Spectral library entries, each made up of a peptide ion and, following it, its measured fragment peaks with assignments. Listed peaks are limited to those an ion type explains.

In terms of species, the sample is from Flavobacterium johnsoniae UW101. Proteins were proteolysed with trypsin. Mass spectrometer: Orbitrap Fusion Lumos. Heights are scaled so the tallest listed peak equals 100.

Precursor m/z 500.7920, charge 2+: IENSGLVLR
- 887.493/29 (y8)
- 758.450/100 (y7)
- 741.423/12 (y7-NH3)
- 644.408/16 (y6)
- 557.374/17 (y5)
- 243.134/21 (b2)
- 215.138/42 (a2)
- 102.054/4 (E immonium)
Conf.: 99%

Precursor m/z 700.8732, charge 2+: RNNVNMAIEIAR
- 1244.635/21 (y11)
- 1226.625/17 (b11)
- 1209.606/2 (b11-NH3)
- 1198.626/12 (a11)
- 1155.590/6 (b10)
- 1130.593/11 (y10)
- 1127.595/3 (a10)
- 1113.566/3 (y10-NH3)
- 1042.505/49 (b9)
- 1025.479/7 (b9-NH3)
- 1016.551/7 (y9)
- 1014.511/9 (a9)
- 917.482/10 (y8)
- 913.464/12 (b8)
- 885.469/5 (a8)
- 803.440/4 (y7)
- 800.381/17 (b7)
- 783.352/3 (b7-NH3)
- 729.344/5 (b6)
- 692.360/100 (p-NH3++)
- 691.866/5 (p-H2O++)
- 672.402/5 (y6)
- 601.364/2 (y5)
- 598.305/5 (b5)
- 521.758/4 (b9++)
- 484.261/3 (b4)
- 457.236/4 (b8++)
- 400.695/6 (b7++)
- 385.194/3 (b3)
- 365.176/3 (b6++)
- 359.240/16 (y3)
- 342.213/4 (y3-NH3)
- 271.151/2 (b2)
- 254.124/3 (b2-NH3)
- 229.129/8 (y2-NH3)
- 175.118/34 (y1)
- 158.092/4 (y1-NH3)
- 157.108/7 (y1-H2O)
Conf.: 99%

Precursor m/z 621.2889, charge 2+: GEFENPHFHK
- 1095.466/6 (b9)
- 1055.505/36 (y8)
- 958.403/11 (b8)
- 930.411/7 (a8)
- 908.439/30 (y7)
- 890.426/12 (y7-H2O)
- 811.336/9 (b7)
- 779.395/31 (y6)
- 762.374/9 (y6-NH3)
- 665.352/88 (y5)
- 568.299/28 (y4)
- 550.289/5 (y4-H2O)
- 528.258/14 (y8++)
- 519.248/13 (y8-H2O++)
- 463.184/7 (b4)
- 445.715/7 (y7-H2O++)
- 431.240/31 (y3)
- 413.229/6 (y3-H2O)
- 391.161/14 (int. FEN)
- 390.202/10 (y6++)
- 382.188/9 (int. PHF)
- 334.140/21 (b3)
- 285.135/28 (int. HF)
- 284.172/41 (y2)
- 277.118/38 (int. EF)
- 266.161/26 (y2-H2O)
- 257.139/5 (int. HF-CO)
- 249.123/25 (int. EF-CO)
- 235.119/17 (int. PH)
- 207.124/6 (int. PH-CO)
- 187.071/45 (b2)
- 159.076/33 (a2)
- 147.113/27 (y1)
- 130.086/14 (y1-NH3)
- 129.102/28 (y1-H2O)
- 120.080/100 (F immonium)
Conf.: 99%

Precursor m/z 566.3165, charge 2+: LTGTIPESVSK
- 1018.537/12 (y10)
- 917.494/52 (y9)
- 860.473/5 (y8)
- 759.427/14 (y7)
- 646.341/100 (y6)
- 557.306/6 (p-H2O++)
- 420.245/10 (y4)
- 413.203/8 (int. PESV)
- 373.206/6 (b4)
- 355.198/19 (b4-H2O)
- 314.135/6 (int. PES)
- 260.124/5 (int. TGT)
- 254.150/9 (b3-H2O)
- 242.114/8 (int. TGT-H2O)
- 215.139/21 (b2)
- 197.128/8 (b2-H2O)
- 187.144/25 (a2)
- 159.076/5 (int. TG)
- 147.112/7 (y1)
- 129.102/9 (y1-H2O)
Conf.: 99%

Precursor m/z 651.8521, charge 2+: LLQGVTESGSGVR
- 1189.610/2 (y12)
- 1076.528/40 (y11)
- 1059.503/19 (y11-NH3)
- 1058.518/5 (y11-H2O)
- 948.470/100 (y10)
- 930.459/4 (y10-H2O)
- 891.449/21 (y9)
- 792.382/94 (y8)
- 775.361/2 (y8-NH3)
- 774.370/3 (y8-H2O)
- 691.335/22 (y7)
- 673.325/2 (y7-H2O)
- 562.293/34 (y6)
- 538.769/2 (y11++)
- 529.764/31 (y11-H2O++)
- 511.321/1 (b5)
- 483.327/4 (a5)
- 475.261/10 (y5)
- 418.241/2 (y4)
- 412.254/6 (b4)
- 398.239/4 (int. LQGV)
- 396.695/2 (y8++)
- 355.233/5 (b3)
- 331.208/2 (y3)
- 299.171/5 (int. LQG)
- 285.155/10 (int. QGV)
- 257.160/2 (y2-NH3)
- 242.149/7 (int. LQ)
- 231.097/2 (int. TE)
- 227.175/13 (b2)
- 213.086/2 (int. TE-H2O)
- 199.180/34 (a2)
- 186.087/7 (int. QG)
- 175.118/6 (y1)
- 158.092/1 (y1-NH3)
Conf.: 99%